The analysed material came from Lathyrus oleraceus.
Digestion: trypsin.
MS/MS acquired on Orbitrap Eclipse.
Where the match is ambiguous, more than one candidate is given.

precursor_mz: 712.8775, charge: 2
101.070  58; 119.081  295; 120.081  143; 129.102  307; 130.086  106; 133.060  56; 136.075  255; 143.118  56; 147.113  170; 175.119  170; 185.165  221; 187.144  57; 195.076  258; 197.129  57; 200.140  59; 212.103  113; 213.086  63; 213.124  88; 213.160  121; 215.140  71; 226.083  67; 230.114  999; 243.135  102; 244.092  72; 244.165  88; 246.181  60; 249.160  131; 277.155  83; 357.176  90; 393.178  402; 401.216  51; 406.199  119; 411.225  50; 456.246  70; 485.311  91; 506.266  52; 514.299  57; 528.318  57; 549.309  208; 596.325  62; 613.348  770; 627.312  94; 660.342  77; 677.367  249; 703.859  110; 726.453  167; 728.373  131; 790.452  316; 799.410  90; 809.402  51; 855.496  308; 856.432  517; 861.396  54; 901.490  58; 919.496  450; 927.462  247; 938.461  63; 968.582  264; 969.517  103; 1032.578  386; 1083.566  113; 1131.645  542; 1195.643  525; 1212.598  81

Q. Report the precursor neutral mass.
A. Take the m/z, subtract 1.00728, multiply what remains by 2, and you get 1423.740 Da.

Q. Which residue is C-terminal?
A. That is lysine (K).

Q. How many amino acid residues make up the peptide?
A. Peptide length = 12 residues.

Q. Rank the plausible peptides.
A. TQYLEIQGM(ox)VVK (confident, 99%)

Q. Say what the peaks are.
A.
101.07,imm(Q)
129.10,y1-H2O
130.09,y1-NH3
136.08,imm(Y)
147.11,y1
212.10,b2-H2O
213.09,b2-NH3
215.14,internal LE-CO
230.11,b2
243.14,internal LE
246.18,y2
249.16,internal YL-CO
277.16,internal YL
393.18,b3
406.20,internal YLE
485.31,y5-CH4SO
506.27,b4
549.31,y5
660.34,y6-NH3
677.37,y6
726.45,y7-CH4SO
790.45,y7
855.50,y8-CH4SO
901.49,y8-H2O
919.50,y8
968.58,y9-CH4SO
1032.58,y9
1131.65,y10-CH4SO
1195.64,y10